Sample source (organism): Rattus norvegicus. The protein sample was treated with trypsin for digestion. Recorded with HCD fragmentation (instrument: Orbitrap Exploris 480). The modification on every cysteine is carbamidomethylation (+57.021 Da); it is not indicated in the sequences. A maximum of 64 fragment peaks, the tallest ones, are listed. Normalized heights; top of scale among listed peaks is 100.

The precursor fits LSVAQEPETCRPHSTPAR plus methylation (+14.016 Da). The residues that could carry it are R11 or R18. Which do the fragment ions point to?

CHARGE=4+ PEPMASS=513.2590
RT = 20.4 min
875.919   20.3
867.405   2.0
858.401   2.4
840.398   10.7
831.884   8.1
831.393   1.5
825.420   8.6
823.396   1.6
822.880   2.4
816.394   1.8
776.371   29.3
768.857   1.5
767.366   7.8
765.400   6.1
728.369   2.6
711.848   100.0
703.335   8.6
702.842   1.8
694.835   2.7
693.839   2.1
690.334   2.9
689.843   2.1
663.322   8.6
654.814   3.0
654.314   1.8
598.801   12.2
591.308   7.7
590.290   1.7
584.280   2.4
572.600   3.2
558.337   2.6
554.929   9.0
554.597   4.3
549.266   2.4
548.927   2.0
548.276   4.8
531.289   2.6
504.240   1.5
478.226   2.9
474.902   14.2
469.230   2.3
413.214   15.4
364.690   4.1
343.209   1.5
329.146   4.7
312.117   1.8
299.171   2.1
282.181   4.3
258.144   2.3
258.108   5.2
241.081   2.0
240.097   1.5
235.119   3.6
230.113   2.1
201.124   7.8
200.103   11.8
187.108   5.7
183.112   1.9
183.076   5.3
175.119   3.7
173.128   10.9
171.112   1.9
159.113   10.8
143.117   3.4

The modified site is R11, giving LSVAQEPETCR(+14.02)PHSTPAR. y1 at 175.119, y5 at 531.289 and y7 at 765.400 can be explained by R11 but not by R18.

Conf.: 90%
Peak labels:
- 711.85: y12^2+
- 776.37: y13^2+
- 875.92: y15^2+
- 474.90: y12^3+
- 598.80: y10^2+
- 200.10: int AQ
- 173.13: a2
- 159.11: int SV-CO
- 840.40: y14^2+
- 663.32: y11^2+
- 703.34: y12-NH3^2+
- 831.88: y14-NH3^2+
- 767.37: y13-H2O^2+
- 201.12: b2
- 765.40: y7
- 187.11: int SV
- 258.11: int QE
- 548.28: y9^2+
- 329.15: int AQE
- 282.18: b3-H2O
- 175.12: y1
- 235.12: int PH
- 143.12: int VA-CO
- 654.81: y11-NH3^2+
- 531.29: y5
- 584.28: y15^3+
- 258.14: int SVA
- 299.17: int VAQ
- 230.11: int QE-CO
- 867.41: y15-NH3^2+
- 183.11: b2-H2O
- 171.11: int VA
- 654.31: y11-H2O^2+
- 702.84: y12-H2O^2+
- 590.29: y10-NH3^2+
- 343.21: y3
- 240.10: int QE-H2O
- 831.39: y14-H2O^2+